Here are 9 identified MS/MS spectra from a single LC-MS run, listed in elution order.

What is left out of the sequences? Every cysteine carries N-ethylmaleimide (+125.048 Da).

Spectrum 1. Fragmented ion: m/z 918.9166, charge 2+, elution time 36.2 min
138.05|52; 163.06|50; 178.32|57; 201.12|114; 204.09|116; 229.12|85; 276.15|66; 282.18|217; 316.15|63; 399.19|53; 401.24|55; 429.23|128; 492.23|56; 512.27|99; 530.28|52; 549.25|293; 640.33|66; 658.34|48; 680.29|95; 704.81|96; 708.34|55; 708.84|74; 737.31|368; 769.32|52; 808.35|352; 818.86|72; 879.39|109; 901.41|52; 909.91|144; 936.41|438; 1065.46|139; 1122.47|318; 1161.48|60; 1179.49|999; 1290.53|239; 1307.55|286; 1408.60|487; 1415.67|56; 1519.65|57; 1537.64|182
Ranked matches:
1) LSVETQGGEGAAGMGSEEK - 0.99
Modified residues: none | Monoisotopic mass: 1835.8207 Da | Share of listed intensity explained: 90%
Labelled peaks: [(201.12, "b2"), (229.12, "VE internal"), (276.15, "y2"), (282.18, "b3-H2O"), (316.15, "SVE internal"), (401.24, "a4"), (429.23, "b4"), (492.23, "y4"), (512.27, "b5-H2O"), (530.28, "b5"), (549.25, "y5"), (640.33, "b6-H2O"), (658.34, "b6"), (680.29, "y6"), (704.81, "y15++"), (737.31, "y7"), (769.32, "y16++"), (808.35, "y8"), (818.86, "y17++"), (879.39, "y9"), (909.91, "precursor-H2O++"), (936.41, "y10"), (1065.46, "y11"), (1122.47, "y12"), (1161.48, "y13-H2O"), (1179.49, "y13"), (1290.53, "y14-NH3"), (1307.55, "y14"), (1408.60, "y15"), (1537.64, "y16")]

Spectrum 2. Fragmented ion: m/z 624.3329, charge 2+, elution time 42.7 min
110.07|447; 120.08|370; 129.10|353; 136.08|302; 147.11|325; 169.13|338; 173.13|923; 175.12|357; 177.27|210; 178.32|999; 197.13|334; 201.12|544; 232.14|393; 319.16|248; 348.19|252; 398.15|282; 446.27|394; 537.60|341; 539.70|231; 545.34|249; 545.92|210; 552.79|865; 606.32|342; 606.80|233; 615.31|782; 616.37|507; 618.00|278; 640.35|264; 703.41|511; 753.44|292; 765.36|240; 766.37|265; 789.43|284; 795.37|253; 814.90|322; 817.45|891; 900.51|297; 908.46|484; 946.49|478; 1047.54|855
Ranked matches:
1) SLTENSAVTIGR - 0.99
Modified residues: none | Monoisotopic mass: 1246.6517 Da | Share of listed intensity explained: 37%
Labelled peaks: [(173.13, "a2"), (175.12, "y1"), (201.12, "b2"), (232.14, "y2"), (446.27, "y4"), (545.34, "y5"), (616.37, "y6"), (703.41, "y7"), (817.45, "y8"), (946.49, "y9"), (1047.54, "y10")]

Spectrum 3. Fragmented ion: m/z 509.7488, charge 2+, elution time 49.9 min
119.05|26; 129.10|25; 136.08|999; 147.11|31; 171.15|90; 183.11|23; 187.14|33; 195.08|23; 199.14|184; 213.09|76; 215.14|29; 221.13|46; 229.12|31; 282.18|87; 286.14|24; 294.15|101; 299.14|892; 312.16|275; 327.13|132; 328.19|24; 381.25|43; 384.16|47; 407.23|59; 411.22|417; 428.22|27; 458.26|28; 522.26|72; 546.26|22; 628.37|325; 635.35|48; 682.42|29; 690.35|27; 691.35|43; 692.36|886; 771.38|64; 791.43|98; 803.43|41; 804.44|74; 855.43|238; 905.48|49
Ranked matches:
1) YYGLDLM[Oxidation]K - 0.99
Modified residues: oxidation on M7 | Monoisotopic mass: 1017.4841 Da | Share of listed intensity explained: 70%
Labelled peaks: [(129.10, "y1-H2O"), (136.08, "immonium Y"), (147.11, "y1"), (229.12, "LD internal"), (286.14, "GLD internal"), (294.15, "y2"), (299.14, "a2"), (327.13, "b2"), (384.16, "b3"), (407.23, "y3"), (428.22, "y7++"), (458.26, "y4-CH4SO"), (522.26, "y4"), (628.37, "y6-CH4SO"), (635.35, "y5"), (692.36, "y6"), (791.43, "y7-CH4SO"), (855.43, "y7")]

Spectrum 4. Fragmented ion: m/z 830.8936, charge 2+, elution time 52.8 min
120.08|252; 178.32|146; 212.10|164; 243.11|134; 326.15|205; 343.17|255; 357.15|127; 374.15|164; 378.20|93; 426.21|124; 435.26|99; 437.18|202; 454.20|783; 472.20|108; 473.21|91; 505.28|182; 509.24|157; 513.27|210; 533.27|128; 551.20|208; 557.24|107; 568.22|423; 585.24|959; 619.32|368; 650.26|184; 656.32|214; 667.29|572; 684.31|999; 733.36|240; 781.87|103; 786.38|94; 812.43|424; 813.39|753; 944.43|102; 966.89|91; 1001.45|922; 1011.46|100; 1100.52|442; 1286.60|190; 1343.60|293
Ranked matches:
1) GLFGGEVGDTTGGPGPDK - 0.90
Modified residues: none | Monoisotopic mass: 1659.7740 Da | Share of listed intensity explained: 21%
Labelled peaks: [(120.08, "immonium F"), (212.10, "GGP internal"), (513.27, "y5"), (944.43, "y10"), (1001.45, "y11"), (1100.52, "y12"), (1343.60, "y15")]

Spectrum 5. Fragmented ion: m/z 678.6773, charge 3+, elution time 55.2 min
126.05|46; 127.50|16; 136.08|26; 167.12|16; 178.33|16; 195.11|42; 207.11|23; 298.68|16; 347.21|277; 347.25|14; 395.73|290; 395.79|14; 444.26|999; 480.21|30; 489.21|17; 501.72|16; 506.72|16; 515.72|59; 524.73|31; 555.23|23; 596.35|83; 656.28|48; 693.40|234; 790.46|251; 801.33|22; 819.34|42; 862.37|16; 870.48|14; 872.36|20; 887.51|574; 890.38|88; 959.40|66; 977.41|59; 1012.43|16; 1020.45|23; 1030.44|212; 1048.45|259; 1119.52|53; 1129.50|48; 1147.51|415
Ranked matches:
1) SGWSHTYASAVPPPPLPNR - 0.99
Modified residues: none | Monoisotopic mass: 2033.0119 Da | Share of listed intensity explained: 96%
Labelled peaks: [(136.08, "immonium Y"), (167.12, "PP-CO internal"), (195.11, "PP internal"), (298.68, "y5++"), (347.21, "y6++"), (395.73, "y7++"), (444.26, "y8++"), (480.21, "b9-H2O++"), (489.21, "b9++"), (515.72, "b10-H2O++"), (524.73, "b10++"), (555.23, "b5"), (596.35, "y5"), (656.28, "b6"), (693.40, "y6"), (790.46, "y7"), (801.33, "b7-H2O"), (819.34, "b7"), (870.48, "y8-NH3"), (872.36, "b8-H2O"), (887.51, "y8"), (890.38, "b8"), (959.40, "b9-H2O"), (977.41, "b9"), (1020.45, "a10"), (1030.44, "b10-H2O"), (1048.45, "b10"), (1119.52, "a11"), (1129.50, "b11-H2O"), (1147.51, "b11")]

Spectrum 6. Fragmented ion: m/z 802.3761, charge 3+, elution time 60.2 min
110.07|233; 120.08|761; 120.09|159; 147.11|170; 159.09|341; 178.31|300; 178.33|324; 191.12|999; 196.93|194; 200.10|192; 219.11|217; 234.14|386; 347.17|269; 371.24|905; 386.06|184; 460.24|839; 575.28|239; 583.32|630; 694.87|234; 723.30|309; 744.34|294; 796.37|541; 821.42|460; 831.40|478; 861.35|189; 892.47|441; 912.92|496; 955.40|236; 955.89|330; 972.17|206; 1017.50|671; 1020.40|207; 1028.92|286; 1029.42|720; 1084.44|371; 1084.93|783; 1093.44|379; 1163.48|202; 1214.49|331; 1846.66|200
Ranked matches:
1) GTDGHIYPEEDWLATHPDPVR - 0.90
Modified residues: none | Monoisotopic mass: 2404.1084 Da | Share of listed intensity explained: 33%
Labelled peaks: [(110.07, "immonium H"), (159.09, "immonium W"), (371.24, "y3"), (583.32, "y5"), (744.34, "b7"), (796.37, "precursor-H2O+++"), (821.42, "y7"), (831.40, "y14++"), (892.47, "y8"), (912.92, "y15++"), (1214.49, "b11")]

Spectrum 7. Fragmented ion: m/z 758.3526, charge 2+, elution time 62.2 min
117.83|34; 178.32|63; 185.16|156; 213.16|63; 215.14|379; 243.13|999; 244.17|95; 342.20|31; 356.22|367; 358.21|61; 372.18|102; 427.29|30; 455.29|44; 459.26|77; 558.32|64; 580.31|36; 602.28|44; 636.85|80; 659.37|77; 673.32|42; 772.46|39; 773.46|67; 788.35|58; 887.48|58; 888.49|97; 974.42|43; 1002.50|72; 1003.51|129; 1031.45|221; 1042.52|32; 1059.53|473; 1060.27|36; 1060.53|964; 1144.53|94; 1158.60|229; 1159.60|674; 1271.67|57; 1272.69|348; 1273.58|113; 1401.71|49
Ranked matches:
1) IEEIGWDAYEYK - 0.99
Modified residues: none | Monoisotopic mass: 1514.6929 Da | Share of listed intensity explained: 31%
Labelled peaks: [(215.14, "a2"), (243.13, "b2"), (372.18, "b3"), (602.28, "y4"), (673.32, "y5"), (788.35, "y6"), (974.42, "y7"), (1031.45, "y8"), (1144.53, "y9"), (1273.58, "y10")]

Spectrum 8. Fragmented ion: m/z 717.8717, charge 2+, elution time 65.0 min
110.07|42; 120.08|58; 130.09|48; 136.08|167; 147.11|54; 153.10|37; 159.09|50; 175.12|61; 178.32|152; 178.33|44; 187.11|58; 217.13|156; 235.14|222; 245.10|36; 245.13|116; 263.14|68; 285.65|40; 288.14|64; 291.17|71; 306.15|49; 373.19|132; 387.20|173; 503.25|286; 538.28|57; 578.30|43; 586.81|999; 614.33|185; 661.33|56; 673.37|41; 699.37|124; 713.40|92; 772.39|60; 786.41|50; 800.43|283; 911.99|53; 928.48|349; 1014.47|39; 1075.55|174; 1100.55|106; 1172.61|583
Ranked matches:
1) YVPFQSVNLPDR - 0.99
Modified residues: none | Monoisotopic mass: 1433.7303 Da | Share of listed intensity explained: 70%
Labelled peaks: [(120.08, "immonium F"), (136.08, "immonium Y"), (175.12, "y1"), (187.11, "SV internal"), (235.14, "a2"), (245.13, "b2-H2O"), (263.14, "b2"), (373.19, "PFQ internal"), (387.20, "y3"), (538.28, "y9++"), (578.30, "y10-NH3++"), (586.81, "y10++"), (614.33, "y5"), (713.40, "y6"), (800.43, "y7"), (928.48, "y8"), (1075.55, "y9"), (1172.61, "y10")]

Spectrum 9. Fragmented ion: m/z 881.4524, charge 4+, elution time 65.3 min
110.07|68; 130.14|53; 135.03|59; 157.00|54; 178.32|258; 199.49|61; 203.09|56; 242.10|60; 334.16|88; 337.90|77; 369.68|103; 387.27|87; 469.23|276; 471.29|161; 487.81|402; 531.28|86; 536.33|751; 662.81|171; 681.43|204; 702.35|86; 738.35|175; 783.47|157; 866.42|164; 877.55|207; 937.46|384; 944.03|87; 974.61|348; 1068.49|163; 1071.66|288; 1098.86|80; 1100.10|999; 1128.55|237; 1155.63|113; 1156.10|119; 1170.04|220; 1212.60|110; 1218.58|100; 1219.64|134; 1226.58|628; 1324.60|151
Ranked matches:
1) HSLTNNAQAMQQPSQPHPGAQDLPPPVPLPNLK - 0.90
Modified residues: none | Monoisotopic mass: 3521.7838 Da | Share of listed intensity explained: 79%
Labelled peaks: [(110.07, "immonium H"), (203.09, "AM internal"), (334.16, "b6++"), (369.68, "b7++"), (469.23, "b9++"), (471.29, "y4"), (487.81, "y9++"), (536.33, "y10++"), (662.81, "b12++"), (681.43, "y6"), (738.35, "b7"), (866.42, "b8"), (877.55, "y8"), (937.46, "b9"), (944.03, "y18++"), (974.61, "y9"), (1068.49, "b10"), (1071.66, "y10"), (1100.10, "y21++"), (1155.63, "y22-NH3++"), (1170.04, "b22++"), (1219.64, "y23-NH3++"), (1226.58, "b23++"), (1324.60, "b12")]

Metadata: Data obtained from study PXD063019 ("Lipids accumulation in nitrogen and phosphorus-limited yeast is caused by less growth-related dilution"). Organisms in this study: Yarrowia lipolytica and Rhodotorula toruloides. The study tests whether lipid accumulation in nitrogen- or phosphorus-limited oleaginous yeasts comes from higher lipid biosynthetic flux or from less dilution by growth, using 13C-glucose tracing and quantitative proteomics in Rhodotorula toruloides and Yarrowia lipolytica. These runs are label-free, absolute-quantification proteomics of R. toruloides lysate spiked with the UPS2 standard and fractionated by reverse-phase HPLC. Sample details: strain: IFO0880; material: cells; method: label-free data-dependent acquisition, Orbitrap Fusion Lumos. The protease here was trypsin. Fragmentation type: HCD.